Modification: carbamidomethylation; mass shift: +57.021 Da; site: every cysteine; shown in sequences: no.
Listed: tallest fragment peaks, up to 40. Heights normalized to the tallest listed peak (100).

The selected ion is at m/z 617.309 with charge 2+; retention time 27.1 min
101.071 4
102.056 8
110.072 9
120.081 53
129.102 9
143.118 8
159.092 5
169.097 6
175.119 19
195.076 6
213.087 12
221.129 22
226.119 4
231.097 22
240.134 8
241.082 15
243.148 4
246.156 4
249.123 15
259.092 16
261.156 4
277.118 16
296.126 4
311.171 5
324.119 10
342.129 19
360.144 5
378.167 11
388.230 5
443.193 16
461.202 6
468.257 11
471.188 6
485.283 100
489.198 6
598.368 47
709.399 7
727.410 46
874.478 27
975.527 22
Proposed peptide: EETFELPAAAR - 0.99
Modifications: none; Intensity explained: 83%; Cleavages seen: 8 of 10; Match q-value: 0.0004; Precursor neutral mass: 1232.603 Da; Stretches of unproven order: none
Identified fragments: 175.12 y_1 | 246.16 y_2 | 388.23 y_4 | 485.28 y_5 | 243.15 y_5²⁺ | 598.37 y_6 | 727.41 y_7 | 874.48 y_8 | 975.53 y_9 | 259.09 b_2 | 360.14 b_3 | 468.26 y_5-NH3 | 709.40 y_7-H2O | 241.08 b_2-H2O | 342.13 b_3-H2O | 489.20 b_4-H2O | 102.06 a_1 | 231.10 a_2 | 169.10 internal-PA | 221.13 internal-TF-CO | 240.13 internal-PAA | 249.12 internal-TF | 277.12 internal-FE | 311.17 internal-PAAA | 378.17 internal-ETF | 120.08 imm F

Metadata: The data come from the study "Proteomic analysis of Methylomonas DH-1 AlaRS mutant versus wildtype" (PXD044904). Sample source (organism): Methylomonas sp. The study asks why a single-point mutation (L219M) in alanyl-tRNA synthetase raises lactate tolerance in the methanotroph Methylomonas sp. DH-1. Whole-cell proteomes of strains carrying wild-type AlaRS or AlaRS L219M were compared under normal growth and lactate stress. The sample: strain: DH-1; material: cells; medium: nitrate mineral salts medium with 20% methane. Protein cleavage by trypsin. Instrument: Q Exactive Plus (fragmentation by HCD).